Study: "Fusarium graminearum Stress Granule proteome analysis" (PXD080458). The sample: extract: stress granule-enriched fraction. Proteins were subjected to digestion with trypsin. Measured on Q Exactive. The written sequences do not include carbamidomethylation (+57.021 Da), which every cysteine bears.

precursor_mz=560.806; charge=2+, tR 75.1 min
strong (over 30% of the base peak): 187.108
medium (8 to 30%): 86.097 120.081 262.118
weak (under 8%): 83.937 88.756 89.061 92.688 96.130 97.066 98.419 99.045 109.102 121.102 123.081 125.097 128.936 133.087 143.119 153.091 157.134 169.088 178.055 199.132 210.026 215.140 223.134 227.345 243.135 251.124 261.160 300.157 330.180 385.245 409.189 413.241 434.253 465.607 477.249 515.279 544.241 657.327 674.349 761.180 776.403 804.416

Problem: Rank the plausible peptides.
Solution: {"LEGLFNFLPA": "very high"}

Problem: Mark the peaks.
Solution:
ion	m/z
y2	187.108
b2	243.135
b3	300.157
b4	413.241
b6	674.349
b6-17	657.327
a2	215.140
a4	385.245
int. LF	261.160
int. FN	262.118
int. FNF	409.189
L/I immonium	86.097
F immonium	120.081

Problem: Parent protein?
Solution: Uncharacterized protein (MDCFG202_LOCUS126913, A0A2H3GLY6, Gibberella zeae), residues 165 to 174 (shared; other genes: 2).